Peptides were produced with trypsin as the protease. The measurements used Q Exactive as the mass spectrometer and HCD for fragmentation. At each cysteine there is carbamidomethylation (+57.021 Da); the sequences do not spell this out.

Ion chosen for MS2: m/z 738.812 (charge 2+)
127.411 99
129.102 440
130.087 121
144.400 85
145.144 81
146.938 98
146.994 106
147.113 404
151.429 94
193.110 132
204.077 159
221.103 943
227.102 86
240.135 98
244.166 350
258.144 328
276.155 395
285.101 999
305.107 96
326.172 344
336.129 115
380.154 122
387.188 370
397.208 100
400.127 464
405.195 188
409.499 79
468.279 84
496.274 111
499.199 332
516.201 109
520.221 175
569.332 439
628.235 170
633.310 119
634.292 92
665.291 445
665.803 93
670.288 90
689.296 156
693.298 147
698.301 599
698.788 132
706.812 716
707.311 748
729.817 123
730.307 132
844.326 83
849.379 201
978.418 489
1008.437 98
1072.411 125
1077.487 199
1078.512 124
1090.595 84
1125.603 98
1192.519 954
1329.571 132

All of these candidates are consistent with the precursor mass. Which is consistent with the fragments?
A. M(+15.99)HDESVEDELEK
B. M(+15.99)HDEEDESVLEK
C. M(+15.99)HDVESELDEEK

Answer: C

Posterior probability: 99%
Peak annotations: 129.102: y1-H2O | 130.087: y1-NH3 | 147.113: y1 | 221.103: b2-CH4SO | 258.144: y2-H2O | 276.155: y2 | 285.101: b2 | 336.129: b3-CH4SO | 387.188: y3-H2O | 400.127: b3 | 405.195: y3 | 499.199: b4 | 520.221: y4 | 628.235: b5 | 633.310: y5 | 665.291: y11++ | 706.812: prec-CH4SO++ | 707.311: prec-CH4SO++ isotope | 730.307: prec-NH3++ | 849.379: y7 | 978.418: y8 | 1072.411: b9 | 1077.487: y9 | 1192.519: y10 | 1329.571: y11